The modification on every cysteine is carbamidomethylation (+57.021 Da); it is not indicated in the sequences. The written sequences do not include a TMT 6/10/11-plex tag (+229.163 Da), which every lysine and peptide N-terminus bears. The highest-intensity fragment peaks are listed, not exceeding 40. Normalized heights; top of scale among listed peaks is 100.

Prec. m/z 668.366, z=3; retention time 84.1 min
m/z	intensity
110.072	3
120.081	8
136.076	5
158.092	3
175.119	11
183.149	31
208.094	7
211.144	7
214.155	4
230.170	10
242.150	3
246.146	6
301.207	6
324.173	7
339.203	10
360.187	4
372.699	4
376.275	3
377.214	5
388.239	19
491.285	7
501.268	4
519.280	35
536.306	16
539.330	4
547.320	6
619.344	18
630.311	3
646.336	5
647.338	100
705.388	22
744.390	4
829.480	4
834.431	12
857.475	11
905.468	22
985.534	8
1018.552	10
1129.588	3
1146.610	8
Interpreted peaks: 647.338 b4, 519.280 b3, 183.149 internal-PI-CO, 905.468 y9, 705.388 y7, 388.239 b2, 619.344 a4, 834.431 y8, 857.475 b6, 175.119 y1, 230.170 cleaved tag, 1018.552 y10, 339.203 internal-QPI, 1146.610 y11, 985.534 b7, 491.285 a3, 211.144 internal-PI, 301.207 b1, 547.320 y5, 377.214 y3, 829.480 a6, 360.187 y3-NH3, 214.155 internal-IQ-CO, 744.390 b5, 501.268 b3-H2O, 242.150 internal-IQ, 1129.588 y11-NH3, 630.311 b4-NH3, 158.092 y1-NH3
Sequence: ASMQPIQIAEGTGITTR (prob. 99%)
PTMs: only the fixed ones
Calculated mass: 2002.0720 Da
Share of listed intensity explained: 85%
Bonds covered: 13 of 16
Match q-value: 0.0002
Protein match: Nuclear mitotic apparatus protein 1 (NUMA1, Q14980)
Protein positions: 1968-1984
Taxon: Homo sapiens
Precursor neutral mass: 2002.076 Da
Residues the ladder does not order: G11-T12, G13-I14

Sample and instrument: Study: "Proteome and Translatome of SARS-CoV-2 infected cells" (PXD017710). Species sampled: Homo sapiens. Sample conditions: run type: fraction series; material: cells; fraction: 5. Protease used: trypsin. Instrument = Q Exactive HF; fragmentation = HCD.